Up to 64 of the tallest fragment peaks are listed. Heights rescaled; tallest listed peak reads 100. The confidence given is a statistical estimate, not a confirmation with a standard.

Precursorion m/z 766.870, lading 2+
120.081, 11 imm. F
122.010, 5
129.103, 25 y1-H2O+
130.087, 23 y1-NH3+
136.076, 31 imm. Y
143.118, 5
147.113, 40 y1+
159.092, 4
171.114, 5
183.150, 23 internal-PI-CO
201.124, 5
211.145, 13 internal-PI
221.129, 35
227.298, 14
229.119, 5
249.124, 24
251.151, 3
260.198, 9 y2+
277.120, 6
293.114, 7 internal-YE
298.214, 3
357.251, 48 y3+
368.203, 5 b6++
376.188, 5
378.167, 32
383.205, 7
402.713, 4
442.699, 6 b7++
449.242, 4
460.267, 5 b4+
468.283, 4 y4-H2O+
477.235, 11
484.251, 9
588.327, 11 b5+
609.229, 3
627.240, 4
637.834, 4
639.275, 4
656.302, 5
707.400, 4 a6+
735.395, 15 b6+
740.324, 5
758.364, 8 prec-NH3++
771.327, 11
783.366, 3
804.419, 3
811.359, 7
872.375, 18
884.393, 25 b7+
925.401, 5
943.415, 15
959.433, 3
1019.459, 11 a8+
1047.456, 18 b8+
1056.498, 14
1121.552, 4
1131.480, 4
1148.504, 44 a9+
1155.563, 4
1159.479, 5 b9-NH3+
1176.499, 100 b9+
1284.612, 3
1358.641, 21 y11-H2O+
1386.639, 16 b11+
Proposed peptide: RGFVQFC(mmts)YEPIK [confident]
Mods: methylthio (MMTS) blocking on C7 | Intensity explained: 63% | Backbone bonds with an ion: 8 of 11 | Measured neutral mass: 1531.725 Da

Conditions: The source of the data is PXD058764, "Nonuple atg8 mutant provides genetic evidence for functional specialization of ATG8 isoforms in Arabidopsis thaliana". The sample under study is from Arabidopsis thaliana. The proteins underwent trypsin digestion. MS instrument: Orbitrap Exploris 480 | fragmentation: HCD.